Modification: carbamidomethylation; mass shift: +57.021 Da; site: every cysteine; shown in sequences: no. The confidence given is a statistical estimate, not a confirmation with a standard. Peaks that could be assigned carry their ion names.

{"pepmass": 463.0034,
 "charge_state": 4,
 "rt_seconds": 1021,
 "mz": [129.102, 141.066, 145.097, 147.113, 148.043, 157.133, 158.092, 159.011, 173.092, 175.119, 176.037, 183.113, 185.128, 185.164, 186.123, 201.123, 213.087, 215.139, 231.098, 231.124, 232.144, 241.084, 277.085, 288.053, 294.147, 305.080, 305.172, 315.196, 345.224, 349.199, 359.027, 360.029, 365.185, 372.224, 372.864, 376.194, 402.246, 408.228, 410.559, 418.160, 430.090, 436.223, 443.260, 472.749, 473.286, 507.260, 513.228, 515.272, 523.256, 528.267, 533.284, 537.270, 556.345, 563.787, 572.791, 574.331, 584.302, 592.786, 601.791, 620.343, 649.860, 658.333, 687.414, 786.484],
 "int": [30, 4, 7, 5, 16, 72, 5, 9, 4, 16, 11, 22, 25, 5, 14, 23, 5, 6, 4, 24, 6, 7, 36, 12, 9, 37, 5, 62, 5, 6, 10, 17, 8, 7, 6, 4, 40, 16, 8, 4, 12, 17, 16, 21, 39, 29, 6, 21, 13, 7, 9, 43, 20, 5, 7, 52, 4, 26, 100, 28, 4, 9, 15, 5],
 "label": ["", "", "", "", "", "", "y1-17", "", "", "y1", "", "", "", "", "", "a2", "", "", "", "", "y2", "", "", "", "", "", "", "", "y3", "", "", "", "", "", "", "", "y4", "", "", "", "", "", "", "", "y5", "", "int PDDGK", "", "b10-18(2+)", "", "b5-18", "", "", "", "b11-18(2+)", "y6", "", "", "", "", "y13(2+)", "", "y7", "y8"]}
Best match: EVGKHPDDGKVITAGLGR
P(correct): 99%
Modifications: none
Formula: C79H133N25O26
Calculated monoisotopic mass: 1847.9854 Da
Precursor error: -0.5 ppm
Matched intensity: 22%
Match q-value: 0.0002
Source protein: DNA topoisomerase 1 (topA, A0A0H3CA12)

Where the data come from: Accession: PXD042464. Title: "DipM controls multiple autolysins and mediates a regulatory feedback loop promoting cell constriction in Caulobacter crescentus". Sampled organism(s): Caulobacter vibrioides. The sample: strain: NA1000 derivative; material: cells; extract: anti-FLAG co-immunoprecipitation after formaldehyde crosslinking. Digest: trypsin. These are HCD spectra acquired on Q Exactive Plus.